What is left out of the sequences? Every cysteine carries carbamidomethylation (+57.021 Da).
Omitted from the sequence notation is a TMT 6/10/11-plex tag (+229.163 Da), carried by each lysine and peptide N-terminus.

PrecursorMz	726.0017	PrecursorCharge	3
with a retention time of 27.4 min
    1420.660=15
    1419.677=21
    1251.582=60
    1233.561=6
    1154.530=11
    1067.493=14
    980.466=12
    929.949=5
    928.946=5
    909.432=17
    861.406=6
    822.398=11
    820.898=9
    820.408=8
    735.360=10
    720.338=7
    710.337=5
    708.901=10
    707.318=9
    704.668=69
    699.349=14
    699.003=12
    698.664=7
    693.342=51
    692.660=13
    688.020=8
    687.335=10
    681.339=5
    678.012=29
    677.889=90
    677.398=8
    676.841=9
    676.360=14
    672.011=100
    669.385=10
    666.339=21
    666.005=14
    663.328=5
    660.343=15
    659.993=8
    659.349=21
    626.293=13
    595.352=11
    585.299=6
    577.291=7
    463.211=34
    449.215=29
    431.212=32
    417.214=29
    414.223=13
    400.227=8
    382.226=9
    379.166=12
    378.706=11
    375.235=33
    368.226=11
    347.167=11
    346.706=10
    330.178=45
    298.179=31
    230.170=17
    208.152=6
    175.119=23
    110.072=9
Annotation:
mz,ion
175.119,y1 +R
375.235,y3 +LS
577.291,y5 +SD
735.360,y7 +SA
822.398,y8 +S
909.432,y9 +S
980.466,y10 +A
1067.493,y11 +S
1154.530,y12 +S
1251.582,y13 +P
626.293,y13^2
1419.677,y15 +PA
710.337,y15^2
379.166,b4^2
463.211,b6^2 +PA
1233.561,y13-H2O
659.349,b4-H3PO4
330.178,b4-H3PO4^2
378.706,b5-H3PO4^2
414.223,b6-H3PO4^2
585.299,b10-H3PO4^2
693.342,precursor-H3PO4^3
704.668,precursor-CH4SO^3
230.170,whole tag
Best match: M[+15.9949]RGS[+79.9663]PAPSSASSSASDLSR (0.99)
Mods: oxidation on M1 and phosphorylation on S4 | Calculated monoisotopic mass: 2174.9830 Da | Mass error: +0.1 ppm | Intensity explained: 44% | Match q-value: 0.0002 | From protein: COP9 signalosome complex subunit 1 (Gps1, G3UXW9) | Neutral mass: 2174.983 Da | Residues the ladder does not order: M1-S4, P5-A6, S13-A14, S15-D16, L17-S18

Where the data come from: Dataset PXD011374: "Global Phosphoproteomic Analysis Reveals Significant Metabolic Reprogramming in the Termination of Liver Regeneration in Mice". Organism: Mus musculus. Conditions of this sample: material: liver; extract: phosphopeptides (IMAC enrichment). Cleavage enzyme: trypsin. Measured on Q Exactive Plus (HCD).